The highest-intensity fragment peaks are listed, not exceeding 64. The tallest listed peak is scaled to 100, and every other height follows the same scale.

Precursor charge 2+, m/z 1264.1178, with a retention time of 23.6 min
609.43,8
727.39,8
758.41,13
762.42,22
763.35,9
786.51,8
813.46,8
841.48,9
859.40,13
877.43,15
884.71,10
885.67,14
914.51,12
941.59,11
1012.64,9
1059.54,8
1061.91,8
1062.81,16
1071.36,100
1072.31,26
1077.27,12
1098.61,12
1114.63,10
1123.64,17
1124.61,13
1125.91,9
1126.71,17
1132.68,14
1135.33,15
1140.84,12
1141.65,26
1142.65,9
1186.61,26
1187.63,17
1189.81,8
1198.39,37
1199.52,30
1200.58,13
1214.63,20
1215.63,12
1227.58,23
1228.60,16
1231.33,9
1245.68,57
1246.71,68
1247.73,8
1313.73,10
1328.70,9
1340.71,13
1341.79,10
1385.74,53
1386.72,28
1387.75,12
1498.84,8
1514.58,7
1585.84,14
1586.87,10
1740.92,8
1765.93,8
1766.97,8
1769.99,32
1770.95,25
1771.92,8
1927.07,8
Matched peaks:
- 786.51: y8
- 914.51: y9 +K
- 1186.61: y12 +GSQ
- 1328.70: y14 +AA
- 1385.74: y15 +G
- 1498.84: y16 +I
- 1585.84: y17 +S
- 813.46: b7
- 941.59: b8 +Q
- 1141.65: b10 +SI
- 1340.71: b13 +GAA
- 1740.92: b17
- 1927.07: b19 +EG
- 1012.64: b20^2 +P
- 1077.27: b21^2 +E
- 1198.39: b24^2 +GAN
- 1123.64: b10-H2O
- 1142.65: b10 iso1
- 1187.63: y12 iso1
- 1341.79: b13 iso1
- 1386.72: y15 iso1
- 1586.87: y17 iso1
Best candidate: N(+0.98)QNLLTQQSIGAAGSQKEGPEGANL isolated at M+1 (80%)

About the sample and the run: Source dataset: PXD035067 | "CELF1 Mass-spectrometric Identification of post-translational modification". Species: Homo sapiens. Experimental condition: strain: MCF-10A; material: cells, GFP-CELF1 immunoprecipitate gel band; genotype: overexpression of GFP-tagged wild-type CELF1; extract: chymotrypsin digest. Digestion was done with chymotrypsin. Acquisition details: instrument Orbitrap Fusion Lumos, fragmentation CID. MS2 resolution: low (0.5 m/z tolerance).